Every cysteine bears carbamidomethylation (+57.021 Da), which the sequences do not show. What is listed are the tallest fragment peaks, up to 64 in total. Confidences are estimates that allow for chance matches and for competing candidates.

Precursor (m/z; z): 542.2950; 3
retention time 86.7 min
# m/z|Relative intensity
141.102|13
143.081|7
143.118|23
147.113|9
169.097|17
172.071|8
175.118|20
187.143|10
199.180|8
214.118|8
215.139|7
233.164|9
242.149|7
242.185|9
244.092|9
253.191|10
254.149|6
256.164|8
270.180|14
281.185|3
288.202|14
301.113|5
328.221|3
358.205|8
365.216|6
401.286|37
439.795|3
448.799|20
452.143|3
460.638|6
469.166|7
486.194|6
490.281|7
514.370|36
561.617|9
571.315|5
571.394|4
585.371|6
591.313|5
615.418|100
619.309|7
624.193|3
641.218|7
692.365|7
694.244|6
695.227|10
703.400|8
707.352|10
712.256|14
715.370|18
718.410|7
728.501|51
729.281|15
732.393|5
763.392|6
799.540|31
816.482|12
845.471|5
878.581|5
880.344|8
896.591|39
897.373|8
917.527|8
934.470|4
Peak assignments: y1 (175.118); y2 (288.202); y3 (401.286); y4 (514.370); y5 (615.418); y6 (728.501); y7 (799.540); y8 (896.591); y8++ (448.799); b2 (172.071); b3 (301.113); b5 (486.194); b8 (729.281); b10 (897.373); y8-H2O (878.581); y8-H2O++ (439.795); b5-NH3 (469.166); b7-NH3 (641.218); b8-NH3 (712.256); b10-NH3 (880.344); AP-CO internal (141.102); AP internal (169.097); IT-CO internal (187.143); IT internal (215.139); NE internal (244.092); ITL internal (328.221)
Candidate sequences:
1) GNENAN(deam)GAPAITLLIR (0.95)
2) GNEN(deam)ANGAPAITLLIR (0.05)
Positional isomers that this scan does not fully resolve.
Precursor mass error: +3.2 ppm | Explained intensity: 62% | Species: Homo sapiens | Neutral mass: 1623.863 Da | Residues whose order the peaks leave open: G1-N2, N4-A5, N6-A8

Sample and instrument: The sample was sourced from Homo sapiens. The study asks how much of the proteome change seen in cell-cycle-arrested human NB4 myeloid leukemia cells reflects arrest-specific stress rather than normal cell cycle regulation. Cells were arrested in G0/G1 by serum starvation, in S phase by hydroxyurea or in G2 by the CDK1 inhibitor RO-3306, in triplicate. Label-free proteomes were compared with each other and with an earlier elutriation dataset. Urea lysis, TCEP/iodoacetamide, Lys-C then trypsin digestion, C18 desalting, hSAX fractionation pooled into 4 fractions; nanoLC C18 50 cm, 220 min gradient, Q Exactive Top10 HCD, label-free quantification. The sample: strain: NB4; material: cells; medium: RPMI-1640; method: label-free nanoLC-MS/MS, Q Exactive, Top10 HCD. Digest: trypsin. The fragments were produced by HCD.